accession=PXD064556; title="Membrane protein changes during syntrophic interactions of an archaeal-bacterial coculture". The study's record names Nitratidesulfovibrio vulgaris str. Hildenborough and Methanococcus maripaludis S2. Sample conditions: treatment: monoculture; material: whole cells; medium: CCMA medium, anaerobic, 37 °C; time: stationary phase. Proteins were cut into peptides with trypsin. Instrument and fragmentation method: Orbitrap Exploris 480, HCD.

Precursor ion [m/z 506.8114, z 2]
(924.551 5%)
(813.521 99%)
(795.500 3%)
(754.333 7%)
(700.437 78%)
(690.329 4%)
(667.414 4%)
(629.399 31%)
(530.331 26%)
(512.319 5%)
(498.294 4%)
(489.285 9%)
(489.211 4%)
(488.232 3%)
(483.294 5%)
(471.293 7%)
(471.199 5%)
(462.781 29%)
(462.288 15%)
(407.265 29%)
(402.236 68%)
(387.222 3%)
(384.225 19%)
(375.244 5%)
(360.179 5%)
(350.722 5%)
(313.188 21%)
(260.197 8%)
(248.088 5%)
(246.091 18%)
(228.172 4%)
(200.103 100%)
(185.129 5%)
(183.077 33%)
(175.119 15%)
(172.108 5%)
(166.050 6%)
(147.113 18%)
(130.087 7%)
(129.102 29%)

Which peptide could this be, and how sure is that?
AQLAVKPSAK
Conf.: very strong
Lower-ranked matches: none close

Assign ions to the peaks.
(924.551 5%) y9-NH3
(813.521 99%) y8
(795.500 3%) unknown
(754.333 7%) unknown
(700.437 78%) y7
(690.329 4%) unknown
(667.414 4%) unknown
(629.399 31%) y6
(530.331 26%) y5
(512.319 5%) y5-H2O
(498.294 4%) p-NH3^2
(489.285 9%) unknown
(489.211 4%) unknown
(488.232 3%) unknown
(483.294 5%) b5
(471.293 7%) y9^2
(471.199 5%) unknown
(462.781 29%) y9-NH3^2
(462.288 15%) y9-H2O^2
(407.265 29%) y8^2
(402.236 68%) y4
(387.222 3%) unknown
(384.225 19%) b4
(375.244 5%) unknown
(360.179 5%) unknown
(350.722 5%) y7^2
(313.188 21%) b3
(260.197 8%) unknown
(248.088 5%) unknown
(246.091 18%) unknown
(228.172 4%) int(VK)
(200.103 100%) b2
(185.129 5%) int(LA)
(183.077 33%) b2-NH3
(175.119 15%) unknown
(172.108 5%) a2
(166.050 6%) unknown
(147.113 18%) y1
(130.087 7%) y1-NH3
(129.102 29%) y1-H2O